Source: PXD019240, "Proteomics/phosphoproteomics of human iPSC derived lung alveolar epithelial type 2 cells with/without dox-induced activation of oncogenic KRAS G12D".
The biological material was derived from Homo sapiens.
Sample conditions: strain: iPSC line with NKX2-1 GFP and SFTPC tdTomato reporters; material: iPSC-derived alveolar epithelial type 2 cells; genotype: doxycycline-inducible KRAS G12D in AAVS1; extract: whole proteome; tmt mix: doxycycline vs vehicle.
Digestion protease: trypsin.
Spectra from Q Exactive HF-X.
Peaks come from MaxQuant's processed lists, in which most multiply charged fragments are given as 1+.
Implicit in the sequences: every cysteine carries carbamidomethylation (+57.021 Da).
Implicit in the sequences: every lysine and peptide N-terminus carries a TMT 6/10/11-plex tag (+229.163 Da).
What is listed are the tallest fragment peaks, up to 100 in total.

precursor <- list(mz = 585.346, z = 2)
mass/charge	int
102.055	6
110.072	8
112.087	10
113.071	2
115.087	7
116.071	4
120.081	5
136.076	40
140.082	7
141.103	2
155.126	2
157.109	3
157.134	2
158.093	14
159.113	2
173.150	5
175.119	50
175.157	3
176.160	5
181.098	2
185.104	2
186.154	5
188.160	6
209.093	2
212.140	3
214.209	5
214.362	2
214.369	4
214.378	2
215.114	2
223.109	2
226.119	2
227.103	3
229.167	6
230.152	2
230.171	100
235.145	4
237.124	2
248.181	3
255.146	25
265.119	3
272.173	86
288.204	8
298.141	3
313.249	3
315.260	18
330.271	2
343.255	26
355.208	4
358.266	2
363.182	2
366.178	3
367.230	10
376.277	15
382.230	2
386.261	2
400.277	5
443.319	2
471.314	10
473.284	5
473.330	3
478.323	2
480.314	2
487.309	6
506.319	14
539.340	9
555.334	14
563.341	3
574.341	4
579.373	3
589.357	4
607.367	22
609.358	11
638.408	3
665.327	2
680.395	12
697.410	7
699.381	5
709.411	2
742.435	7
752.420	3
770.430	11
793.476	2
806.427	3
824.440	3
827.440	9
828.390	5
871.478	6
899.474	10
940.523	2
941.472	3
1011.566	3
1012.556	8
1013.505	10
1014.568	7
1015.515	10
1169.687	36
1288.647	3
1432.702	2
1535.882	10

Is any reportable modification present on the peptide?
None to report.

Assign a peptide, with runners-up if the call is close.
1) LGAPEALGGR (95%)

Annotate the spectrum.
102.06 (imm E), 112.09 (imm R-NH3), 157.11 (y_1-H2O), 158.09 (y_1-NH3), 175.12 (y_1), 215.11 (y_2-NH3), 230.17 (cleaved tag), 315.26 (a_1), 343.26 (b_1), 400.28 (b_2), 443.32 (a_3), 471.31 (b_3), 473.28 (y_5), 697.41 (b_5), 699.38 (y_7), 827.44 (y_9), 1169.69 (parent)

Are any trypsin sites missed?
Count: 0.

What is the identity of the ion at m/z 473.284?
m/z 473.284 = y_5; the last 5 residues (ALGGR), charge 1+.